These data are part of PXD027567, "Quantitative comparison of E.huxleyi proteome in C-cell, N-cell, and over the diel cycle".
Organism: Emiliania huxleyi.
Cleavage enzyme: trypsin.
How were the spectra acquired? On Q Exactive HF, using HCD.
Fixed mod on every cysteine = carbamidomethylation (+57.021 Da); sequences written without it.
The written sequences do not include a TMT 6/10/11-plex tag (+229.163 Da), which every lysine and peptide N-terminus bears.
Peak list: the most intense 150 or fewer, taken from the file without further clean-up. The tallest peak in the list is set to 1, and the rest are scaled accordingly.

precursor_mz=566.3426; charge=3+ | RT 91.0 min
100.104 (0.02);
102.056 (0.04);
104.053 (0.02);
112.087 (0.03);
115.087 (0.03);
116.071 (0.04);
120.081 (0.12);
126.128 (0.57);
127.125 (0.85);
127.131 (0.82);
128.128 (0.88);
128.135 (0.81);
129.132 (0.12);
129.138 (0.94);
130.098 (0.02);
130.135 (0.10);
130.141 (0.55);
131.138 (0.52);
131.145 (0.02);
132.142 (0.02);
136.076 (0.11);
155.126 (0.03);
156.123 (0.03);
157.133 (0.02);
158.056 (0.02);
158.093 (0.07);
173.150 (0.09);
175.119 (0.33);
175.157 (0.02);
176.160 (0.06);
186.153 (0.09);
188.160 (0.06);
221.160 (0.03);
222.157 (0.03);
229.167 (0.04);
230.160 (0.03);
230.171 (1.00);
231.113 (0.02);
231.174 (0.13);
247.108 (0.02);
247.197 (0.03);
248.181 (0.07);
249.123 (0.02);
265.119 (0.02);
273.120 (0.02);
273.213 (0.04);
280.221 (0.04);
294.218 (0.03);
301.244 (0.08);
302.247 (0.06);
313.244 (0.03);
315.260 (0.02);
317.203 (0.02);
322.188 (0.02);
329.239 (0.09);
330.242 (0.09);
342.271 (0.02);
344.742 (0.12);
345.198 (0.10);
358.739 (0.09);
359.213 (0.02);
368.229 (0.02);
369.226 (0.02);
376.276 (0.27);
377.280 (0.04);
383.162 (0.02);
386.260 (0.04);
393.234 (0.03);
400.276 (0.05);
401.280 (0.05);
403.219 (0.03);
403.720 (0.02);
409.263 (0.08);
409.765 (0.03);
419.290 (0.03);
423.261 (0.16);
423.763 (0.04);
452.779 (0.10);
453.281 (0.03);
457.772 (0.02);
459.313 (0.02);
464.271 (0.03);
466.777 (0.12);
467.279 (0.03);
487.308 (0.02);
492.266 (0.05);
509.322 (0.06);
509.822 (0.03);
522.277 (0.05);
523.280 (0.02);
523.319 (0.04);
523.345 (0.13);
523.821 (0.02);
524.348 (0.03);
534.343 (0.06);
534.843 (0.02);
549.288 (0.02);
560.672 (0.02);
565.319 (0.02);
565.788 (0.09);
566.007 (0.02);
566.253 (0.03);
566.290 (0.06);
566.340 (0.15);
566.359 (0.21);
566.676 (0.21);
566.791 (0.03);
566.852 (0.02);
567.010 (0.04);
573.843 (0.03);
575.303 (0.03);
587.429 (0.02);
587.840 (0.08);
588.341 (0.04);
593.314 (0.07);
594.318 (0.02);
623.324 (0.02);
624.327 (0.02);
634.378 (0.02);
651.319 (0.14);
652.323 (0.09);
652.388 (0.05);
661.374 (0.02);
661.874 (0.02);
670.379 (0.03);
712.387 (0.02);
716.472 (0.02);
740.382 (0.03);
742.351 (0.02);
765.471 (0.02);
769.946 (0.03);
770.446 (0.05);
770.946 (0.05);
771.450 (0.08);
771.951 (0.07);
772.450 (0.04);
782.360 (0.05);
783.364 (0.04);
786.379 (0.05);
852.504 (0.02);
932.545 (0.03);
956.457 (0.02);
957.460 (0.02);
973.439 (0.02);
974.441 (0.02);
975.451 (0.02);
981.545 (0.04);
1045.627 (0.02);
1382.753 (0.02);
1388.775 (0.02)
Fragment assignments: {"102.056": "immonium E", "120.081": "immonium F", "126.128": "reporter", "127.125": "reporter", "127.131": "reporter", "128.128": "reporter", "128.135": "reporter", "129.132": "reporter", "129.138": "reporter", "130.135": "reporter", "130.141": "reporter", "131.138": "reporter", "131.145": "reporter", "132.142": "reporter M+1", "230.171": "tag ion", "231.174": "tag ion M+1", "294.218": "b1^2+", "358.739": "b2^2+", "376.276": "y1", "377.280": "y1 M+1", "423.261": "b3^2+", "423.763": "b3^2+ M+1", "457.772": "b4-H2O^2+", "466.777": "b4^2+", "467.279": "b4^2+ M+1", "523.319": "b5^2+", "523.345": "y2", "523.821": "b5^2+ M+1", "524.348": "y2 M+1", "566.340": "precursor^3+", "566.676": "precursor^3+ M+1", "567.010": "precursor^3+ M+2", "587.429": "b1", "587.840": "b6^2+", "588.341": "b6^2+ M+1", "634.378": "y3-H2O", "652.388": "y3", "661.374": "b7^2+", "661.874": "b7^2+ M+1", "716.472": "b2", "765.471": "y4", "852.504": "y5", "932.545": "b4", "981.545": "y6", "1045.627": "b5"}
Candidates: {"KEESLEFK": "99%"}
Calculated mass: 1696.0016 Da
Mass error: +2.6 ppm
Intensity explained: 67%
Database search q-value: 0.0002
Measured neutral mass: 1696.006 Da
Order not shown by the fragments: none